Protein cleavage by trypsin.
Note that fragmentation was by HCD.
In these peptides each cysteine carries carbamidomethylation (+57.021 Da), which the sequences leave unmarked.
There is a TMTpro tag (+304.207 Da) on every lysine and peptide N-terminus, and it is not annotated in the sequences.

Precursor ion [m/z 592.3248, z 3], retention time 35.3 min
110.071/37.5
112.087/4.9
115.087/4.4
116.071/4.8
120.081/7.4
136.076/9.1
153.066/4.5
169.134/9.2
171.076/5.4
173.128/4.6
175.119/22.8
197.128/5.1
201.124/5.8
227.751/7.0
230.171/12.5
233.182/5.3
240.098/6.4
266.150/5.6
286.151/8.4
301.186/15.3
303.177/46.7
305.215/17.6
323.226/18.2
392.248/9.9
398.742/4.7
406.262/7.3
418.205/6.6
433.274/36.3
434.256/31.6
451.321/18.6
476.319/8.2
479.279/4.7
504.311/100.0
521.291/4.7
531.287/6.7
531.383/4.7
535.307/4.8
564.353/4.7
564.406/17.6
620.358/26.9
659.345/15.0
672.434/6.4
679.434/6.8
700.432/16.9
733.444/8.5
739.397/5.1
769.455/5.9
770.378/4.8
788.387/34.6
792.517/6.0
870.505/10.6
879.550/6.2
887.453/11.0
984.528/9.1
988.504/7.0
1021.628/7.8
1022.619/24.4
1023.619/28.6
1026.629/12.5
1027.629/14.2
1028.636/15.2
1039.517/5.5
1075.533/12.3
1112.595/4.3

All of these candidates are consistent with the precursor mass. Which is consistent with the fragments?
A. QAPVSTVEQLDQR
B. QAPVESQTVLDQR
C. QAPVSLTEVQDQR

(A)
Count the b and y ions that match: 13 for A, 9 for B and 8 for C.

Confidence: very strong, 99%
Peaks accounted for: y(1) at 175.119 | y(2) at 303.177 | y(3) at 418.205 | y(4) at 531.287 | y(4)++ at 266.150 | y(5) at 659.345 | y(6) at 788.387 | y(7) at 887.453 | y(8) at 988.504 | y(9) at 1075.533 | b(1) at 433.274 | b(2) at 504.311 | b(4) at 700.432 | y(2)-NH3 at 286.151 | y(6)-H2O at 770.378 | b(5)-H2O at 769.455 | b(6)-H2O at 870.505 | a(2) at 476.319 | a(4) at 672.434 | int. PV-CO at 169.134 | int. TV-CO at 173.128 | int. PV at 197.128 | int. TV at 201.124 | R-NH3 immonium at 112.087 | cleaved tag at 305.215